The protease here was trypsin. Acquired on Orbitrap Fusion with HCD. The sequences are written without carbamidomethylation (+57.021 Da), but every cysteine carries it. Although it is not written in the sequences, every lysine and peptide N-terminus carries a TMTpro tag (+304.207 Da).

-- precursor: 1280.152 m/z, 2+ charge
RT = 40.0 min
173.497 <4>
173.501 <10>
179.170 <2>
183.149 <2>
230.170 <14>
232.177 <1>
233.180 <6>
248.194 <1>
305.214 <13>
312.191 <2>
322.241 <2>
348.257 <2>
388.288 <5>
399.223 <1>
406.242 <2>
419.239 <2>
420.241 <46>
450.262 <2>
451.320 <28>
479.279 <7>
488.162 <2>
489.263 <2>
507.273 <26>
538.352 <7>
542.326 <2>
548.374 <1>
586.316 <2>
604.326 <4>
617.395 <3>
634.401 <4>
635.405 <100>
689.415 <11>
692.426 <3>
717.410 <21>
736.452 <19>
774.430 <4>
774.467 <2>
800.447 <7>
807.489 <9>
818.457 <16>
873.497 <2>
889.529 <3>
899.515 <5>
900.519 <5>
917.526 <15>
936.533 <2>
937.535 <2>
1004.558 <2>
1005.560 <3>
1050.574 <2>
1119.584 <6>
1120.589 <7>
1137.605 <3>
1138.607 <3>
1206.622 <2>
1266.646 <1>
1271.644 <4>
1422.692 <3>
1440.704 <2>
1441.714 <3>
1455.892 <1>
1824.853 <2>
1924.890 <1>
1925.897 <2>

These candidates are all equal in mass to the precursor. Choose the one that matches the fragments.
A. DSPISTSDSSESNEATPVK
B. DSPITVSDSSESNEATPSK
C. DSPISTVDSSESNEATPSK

B = DSPITVSDSSESNEATPSK. b and y ions with a match: 5 for A, 21 for B and 19 for C.

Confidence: very high
Interpreted peaks: 635.405: y3 | 420.241: b1 | 451.320: y1 | 507.273: b2 | 717.410: b4 | 736.452: y4 | 818.457: b5 | 917.526: b6 | 305.214: whole tag | 689.415: a4 | 807.489: y5 | 800.447: b5-H2O | 1120.589: y8-NH3 | 479.279: a2 | 538.352: y2 | 1119.584: b8 | 900.519: b6-H2O iso1 | 899.515: b6-H2O | 604.326: b3 | 1271.644: precursor-NH3++ | 1138.607: y8 iso1 | 889.529: a6 | 617.395: y3-H2O | 1441.714: y11 iso1 | 1137.605: y8 | 1422.692: b11 | 1004.558: b7 | 586.316: b3-H2O | 937.535: y6 iso1 | 936.533: y6 | 1925.897: b16 iso1 | 489.263: b2-H2O | 1440.704: y11 | 312.191: PIT internal | 1050.574: y7 | 1206.622: b9 | 399.223: SPIT internal | 1266.646: y9 | 1924.890: b16